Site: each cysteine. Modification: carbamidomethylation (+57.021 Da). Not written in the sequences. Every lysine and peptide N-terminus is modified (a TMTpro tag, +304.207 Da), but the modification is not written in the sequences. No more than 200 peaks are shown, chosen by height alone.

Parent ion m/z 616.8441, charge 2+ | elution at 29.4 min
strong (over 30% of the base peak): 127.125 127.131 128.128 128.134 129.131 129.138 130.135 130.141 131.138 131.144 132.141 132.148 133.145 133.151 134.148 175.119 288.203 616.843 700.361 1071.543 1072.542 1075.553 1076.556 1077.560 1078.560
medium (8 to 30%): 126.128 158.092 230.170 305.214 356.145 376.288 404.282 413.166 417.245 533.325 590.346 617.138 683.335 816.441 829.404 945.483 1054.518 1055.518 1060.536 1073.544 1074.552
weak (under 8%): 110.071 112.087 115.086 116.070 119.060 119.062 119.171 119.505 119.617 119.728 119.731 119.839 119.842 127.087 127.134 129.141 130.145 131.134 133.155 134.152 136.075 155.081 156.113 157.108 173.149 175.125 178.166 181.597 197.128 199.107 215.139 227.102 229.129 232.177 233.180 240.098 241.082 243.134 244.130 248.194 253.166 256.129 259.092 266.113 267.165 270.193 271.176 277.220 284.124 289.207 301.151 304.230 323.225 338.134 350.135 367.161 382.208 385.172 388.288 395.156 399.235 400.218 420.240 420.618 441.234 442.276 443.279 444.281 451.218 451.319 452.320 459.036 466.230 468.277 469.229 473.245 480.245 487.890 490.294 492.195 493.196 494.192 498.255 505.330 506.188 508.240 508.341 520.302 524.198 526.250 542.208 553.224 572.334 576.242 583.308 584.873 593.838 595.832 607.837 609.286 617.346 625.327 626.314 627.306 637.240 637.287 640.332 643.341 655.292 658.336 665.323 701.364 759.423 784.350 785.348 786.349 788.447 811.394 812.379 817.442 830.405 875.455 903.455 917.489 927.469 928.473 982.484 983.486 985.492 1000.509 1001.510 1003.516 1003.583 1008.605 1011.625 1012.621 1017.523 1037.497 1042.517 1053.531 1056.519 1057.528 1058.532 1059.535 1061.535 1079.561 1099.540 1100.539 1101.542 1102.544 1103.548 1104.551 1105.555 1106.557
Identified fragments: 175.119 y1, 288.203 y2, 417.245 y3, 643.341 y5, 700.361 y6, 829.404 y7, 404.282 b1, 533.325 b2, 590.346 b3, 816.441 b5, 945.483 b6, 157.108 y1-H2O, 158.092 y1-NH3, 270.193 y2-H2O, 271.176 y2-NH3, 399.235 y3-H2O, 400.218 y3-NH3, 625.327 y5-H2O, 626.314 y5-NH3, 683.335 y6-NH3, 811.394 y7-H2O, 812.379 y7-NH3, 572.334 b3-H2O, 927.469 b6-H2O, 376.288 a1, 505.330 a2, 788.447 a5, 917.489 a6, 607.837 p-H2O²⁺, 616.843 p²⁺, 127.087 internal GP-CO, 155.081 internal GP, 199.107 internal PE-CO, 215.139 internal EI-CO, 227.102 internal PE, 241.082 internal EE-H2O, 243.134 internal EI, 259.092 internal EE, 266.113 internal EGP-H2O, 284.124 internal EGP, 338.134 internal PEE-H2O, 356.145 internal PEE, 413.166 internal EGPE, 469.229 internal PEEI, 112.087 R-NH3 immonium, 305.214 cleaved tag, 126.128 reporter, 127.125 reporter, 127.131 reporter, 127.134 reporter, 128.128 reporter, 128.134 reporter, 129.131 reporter, 129.138 reporter, 129.141 reporter, 130.135 reporter, 130.141 reporter, 130.145 reporter, 131.134 reporter, 131.138 reporter, 131.144 reporter, 132.141 reporter, 132.148 reporter, 133.145 reporter, 133.151 reporter, 133.155 reporter, 134.148 reporter, 134.152 reporter, 289.207 y2 iso1, 617.346 p²⁺ iso1, 701.364 y6 iso1, 817.442 b5 iso1, 830.405 y7 iso1
Candidate: VEGPEEIR
Probability: 0.99
Other possibilities: none
Theoretical neutral mass: 1231.6733 Da
Share of listed intensity explained: 69%
Bonds covered: 6 of 7
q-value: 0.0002
Order not shown by the fragments: P4-E5

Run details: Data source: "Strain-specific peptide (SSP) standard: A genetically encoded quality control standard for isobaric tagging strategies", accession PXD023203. Organism of origin: Mus musculus. Recorded for this sample: material: liver; mixed channels: liver from 8 mouse strains (129S1/SvImJ, A/J, C57BL/6J, CAST/EiJ, NOD/ShiLtJ, NZO/HlLtJ, PWK/PhJ, WSB/EiJ). Proteins were digested with trypsin. Spectra were recorded on Orbitrap Eclipse using HCD fragmentation.